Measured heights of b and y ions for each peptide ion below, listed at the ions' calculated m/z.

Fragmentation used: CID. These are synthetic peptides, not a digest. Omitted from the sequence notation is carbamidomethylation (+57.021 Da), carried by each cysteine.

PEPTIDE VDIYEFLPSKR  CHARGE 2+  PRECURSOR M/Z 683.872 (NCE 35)
215.103 2 b2
328.187 8 b3
374.229 3 y6 2+
390.246 3 y3
438.751 5 y7 2+
487.299 100 y4
491.250 3 b4
520.282 32 y8 2+
576.824 66 y9 2+
600.383 36 y5
620.293 10 b5
634.338 14 y10 2+
747.451 58 y6
767.361 12 b6
876.494 46 y7
880.445 12 b7
1039.557 22 y8
1152.641 3 y9

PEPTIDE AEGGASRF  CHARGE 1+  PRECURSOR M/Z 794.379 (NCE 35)
386.167 2 b5
537.278 1 y5
594.299 100 y6
629.300 18 b7
723.342 1 y7

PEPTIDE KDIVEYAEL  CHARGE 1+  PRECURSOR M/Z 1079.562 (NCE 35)
357.213 1 b3
456.282 6 b4
585.324 14 b5
723.356 1 y6
748.388 30 b6
819.425 57 b7
836.440 1 y7
948.467 100 b8

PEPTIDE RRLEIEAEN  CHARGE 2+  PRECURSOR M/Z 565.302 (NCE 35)
278.172 6 b4 2+
399.235 76 b6 2+
434.754 12 b7 2+
499.275 100 b8 2+

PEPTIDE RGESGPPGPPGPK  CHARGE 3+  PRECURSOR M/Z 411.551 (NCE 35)
292.643 69 b6 2+
301.187 2 y3
325.187 13 y7 2+
341.169 7 b7 2+
343.172 1 b3
369.680 22 b8 2+
373.713 65 y8 2+
402.224 18 y9 2+
430.204 1 b4
466.733 1 b10 2+
487.226 96 b5
495.293 11 y5
543.770 3 b12 2+
552.314 11 y6
584.279 6 b6
649.367 100 y7
746.420 1 y8

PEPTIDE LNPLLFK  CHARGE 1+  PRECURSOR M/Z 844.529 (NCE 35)
294.181 5 y2
325.187 7 b3
407.265 11 y3
438.271 21 b4
520.349 2 y4
551.355 22 b5
617.402 100 y5
698.424 24 b6
731.445 4 y6

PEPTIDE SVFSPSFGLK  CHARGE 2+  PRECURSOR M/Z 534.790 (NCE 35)
187.108 20 b2
260.197 1 y2
317.218 5 y3
324.689 2 y6 2+
334.176 7 b3
421.208 12 b4
441.740 48 y8 2+
464.287 2 y4
491.274 3 y9 2+
518.261 3 b5
551.319 4 y5
605.293 1 b6
648.372 25 y6
735.404 26 y7
752.361 3 b7
809.383 2 b8
882.472 100 y8
922.467 4 b9

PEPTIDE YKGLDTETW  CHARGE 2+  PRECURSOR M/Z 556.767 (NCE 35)
205.097 46 y1
292.166 19 b2
306.145 44 y2
349.187 2 b3
435.187 8 y3
454.722 10 b8 2+
462.271 31 b4
475.235 1 y8 2+
536.235 18 y4
577.298 30 b5
651.262 17 y5
678.346 16 b6
764.346 2 y6
807.388 45 b7
821.368 25 y7
908.436 100 b8
949.463 4 y8

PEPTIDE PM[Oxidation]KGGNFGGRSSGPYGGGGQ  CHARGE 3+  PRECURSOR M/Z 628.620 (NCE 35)
187.099 1 b3 2+
204.098 3 y2
244.120 1 b5 2+
245.095 1 b2
261.119 3 y3
318.141 3 y4
375.162 13 y5
509.748 4 b10 2+
538.226 2 y6
540.247 1 y12 2+
553.264 4 b11 2+
568.758 1 y13 2+
596.780 8 b12 2+
601.276 15 b6
635.278 2 y7
673.817 5 b14 2+
692.300 5 y8
748.345 2 b7
755.349 87 b15 2+
756.335 14 y17 2+
779.332 3 y9
783.860 39 b16 2+
805.366 1 b8
812.370 39 b17 2+
820.382 3 y18 2+
840.881 58 b18 2+
866.364 2 y10
869.392 100 b19 2+

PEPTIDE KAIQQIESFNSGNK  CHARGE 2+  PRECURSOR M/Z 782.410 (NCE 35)
261.156 5 y2
313.223 13 b3
318.177 6 y3
405.209 19 y4
406.237 8 b7 2+
441.282 7 b4
449.753 1 b8 2+
519.252 23 y5
562.273 2 y10 2+
569.341 11 b5
623.825 2 b11 2+
626.302 3 y11 2+
652.336 2 b12 2+
666.321 29 y6
682.425 37 b6
709.357 5 b13 2+
718.362 9 y13 2+
753.353 86 y7
811.467 36 b7
882.395 100 y8
898.499 13 b8
995.479 72 y9
1045.568 22 b9
1123.538 57 y10
1159.611 19 b10
1246.643 11 b11
1251.596 39 y11
1303.664 7 b12
1364.680 22 y12
1417.707 12 b13
1435.718 37 y13